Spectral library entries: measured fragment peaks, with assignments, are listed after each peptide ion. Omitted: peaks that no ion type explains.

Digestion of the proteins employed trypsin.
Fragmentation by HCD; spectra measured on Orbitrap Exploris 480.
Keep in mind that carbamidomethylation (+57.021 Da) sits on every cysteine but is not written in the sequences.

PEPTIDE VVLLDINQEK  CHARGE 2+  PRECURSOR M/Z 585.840
[
> 171.149=999 [a2]
> 199.144=815 [b2]
> 746.367=593 [y6]
> 972.535=548 [y8]
> 859.451=475 [y7]
> 631.340=249 [y5]
> 518.256=240 [y4]
> 199.180=177 [int(LL-28)]
> 312.228=171 [b3]
> 342.202=123 [int(LLD)]
> 501.229=83 [y4-17]
> 404.214=75 [y3]
> 227.176=74 [int(LL)]
> 243.109=70 [int(NQ)]
> 185.165=64 [int(VL-28)]
> 387.187=63 [y3-17]
> 955.510=50 [y8-17]
> 1071.606=49 [y9]
> 386.204=48 [y3-18]
> 729.337=46 [y6-17]
> 129.102=44 [y1-18]
> 213.160=43 [int(VL)]
> 276.155=42 [y2]
> 229.119=38 [int(LD)]
> 147.113=38 [y1]
> 372.152=38 [int(NQE)]
> 842.427=36 [y7-17]
> 201.123=35 [int(LD-28)]
> 258.145=33 [y2-18]
> 343.161=32 [int(DIN)]
> 471.217=32 [int(DINQ)]
> 614.314=28 [y5-17]
]
Posterior probability: 99%

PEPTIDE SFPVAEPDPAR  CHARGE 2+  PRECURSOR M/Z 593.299
[
> 755.367=999 [y7]
> 343.209=879 [y3]
> 169.133=793 [int(PV-28)]
> 555.288=652 [y5]
> 207.113=529 [a2]
> 951.489=424 [y9]
> 197.128=412 [int(PV)]
> 120.081=292 [immonium F]
> 854.435=292 [y8]
> 268.166=206 [int(PVA)]
> 476.248=203 [y9^2]
> 175.119=201 [y1]
> 397.208=199 [int(PVAE)]
> 684.331=198 [y6]
> 235.108=120 [b2]
> 143.118=81 [int(VA-28)]
> 609.288=58 [int(PVAEPD)]
> 332.161=55 [b3]
> 171.113=44 [int(VA)]
]
Posterior probability: 99%

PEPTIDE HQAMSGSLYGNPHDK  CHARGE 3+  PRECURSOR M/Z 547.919
[
> 110.071=999 [immonium H]
> 136.076=818 [immonium Y]
> 129.102=734 [y1-18]
> 830.382=596 [y7]
> 667.315=518 [y6]
> 496.252=454 [y4]
> 681.277=365 [b7-18]
> 699.287=360 [b7]
> 147.113=333 [y1]
> 812.371=209 [b8]
> 130.086=209 [y1-17]
> 266.125=192 [b2]
> 478.240=181 [y4-18]
> 612.256=145 [b6]
]
Posterior probability: 99%

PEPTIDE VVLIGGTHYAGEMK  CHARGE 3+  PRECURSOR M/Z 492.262
[
> 171.149=999 [a2]
> 110.071=648 [immonium H]
> 199.144=470 [b2]
> 1050.466=451 [y10]
> 199.181=430 [int(LI-28)]
> 525.737=384 [y10^2]
> 147.113=350 [y1]
> 129.102=304 [y1-18]
> 582.279=240 [y11^2]
> 278.154=225 [y2]
> 698.317=200 [y6]
> 301.129=169 [int(HY)]
> 535.255=159 [y5]
> 130.086=155 [y1-17]
> 187.071=150 [int(GE)]
> 835.376=130 [y7]
> 136.075=112 [immonium Y]
> 159.076=102 [int(GT)]
> 464.218=100 [y4]
> 141.066=88 [int(GT-18)]
> 418.192=81 [y7^2]
> 227.176=80 [int(LI)]
]
Posterior probability: 99%

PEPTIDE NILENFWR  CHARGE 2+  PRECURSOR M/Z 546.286
[
> 200.139=999 [a2]
> 864.435=931 [y6]
> 751.352=374 [y5]
> 120.081=208 [immonium F]
> 622.309=201 [y4]
> 228.134=191 [b2]
> 175.119=166 [y1]
]
Posterior probability: 98%

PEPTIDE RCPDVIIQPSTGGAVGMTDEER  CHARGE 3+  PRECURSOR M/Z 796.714
[
> 741.371=999 [b6]
> 982.514=938 [b8]
> 837.340=842 [y7]
> 1406.619=549 [y14]
> 854.455=537 [b7]
> 628.287=490 [b5]
> 936.409=350 [y8]
> 1121.487=316 [y11]
> 175.119=230 [y1]
> 529.219=201 [b4]
> 954.519=199 [a8]
> 1222.536=198 [y12]
> 1064.463=166 [y10]
> 703.808=165 [y14^2]
> 826.460=153 [a7]
> 242.150=150 [int(IQ)]
> 433.204=150 [y3]
> 713.377=138 [a6]
> 1309.572=119 [y13]
> 780.320=115 [y6]
> 649.277=110 [y5]
> 304.162=103 [y2]
]
Posterior probability: 99%